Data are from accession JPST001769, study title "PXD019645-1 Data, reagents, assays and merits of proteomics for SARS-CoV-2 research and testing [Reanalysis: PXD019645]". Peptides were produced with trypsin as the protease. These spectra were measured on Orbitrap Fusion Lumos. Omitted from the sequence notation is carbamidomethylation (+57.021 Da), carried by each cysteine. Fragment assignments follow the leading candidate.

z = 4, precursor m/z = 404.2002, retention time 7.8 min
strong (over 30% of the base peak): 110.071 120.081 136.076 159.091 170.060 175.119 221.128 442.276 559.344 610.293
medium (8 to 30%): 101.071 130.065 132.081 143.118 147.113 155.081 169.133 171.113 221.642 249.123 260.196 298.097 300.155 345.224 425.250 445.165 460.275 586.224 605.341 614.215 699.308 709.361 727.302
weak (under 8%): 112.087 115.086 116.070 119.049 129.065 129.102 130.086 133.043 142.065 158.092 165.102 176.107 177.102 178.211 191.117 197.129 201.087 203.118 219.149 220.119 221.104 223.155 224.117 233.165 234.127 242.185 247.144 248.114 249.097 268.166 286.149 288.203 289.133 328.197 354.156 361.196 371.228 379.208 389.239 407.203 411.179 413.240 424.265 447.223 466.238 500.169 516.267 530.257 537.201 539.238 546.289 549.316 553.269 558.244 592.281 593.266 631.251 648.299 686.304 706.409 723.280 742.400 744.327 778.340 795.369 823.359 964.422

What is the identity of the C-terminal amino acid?
R (arginine).

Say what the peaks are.
101.071: imm(Q), 110.071: imm(H), 112.087: imm(R-NH3), 120.081: imm(F), 133.043: imm(C(cam)), 136.076: imm(Y), 143.118: internal-GI-CO, 155.081: internal-PG, 158.092: y1-NH3, 159.091: imm(W), 171.113: internal-GI, 175.119: y1, 221.642: y4++, 268.166: internal-PGI, 288.203: y2, 298.097: internal-CH, 328.197: y3-NH3, 345.224: y3, 379.208: internal-HIQ, 411.179: internal-CHI, 424.265: y4-H2O, 425.250: y4-NH3, 442.276: y4, 445.165: internal-FCH, 516.267: internal-HIQH, 539.238: internal-CHIQ, 605.341: y5, 742.400: y6, 744.327: b5

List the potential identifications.
WFCHIQHYPGIR
Estimated confidence: 0.99
Alternatives: none close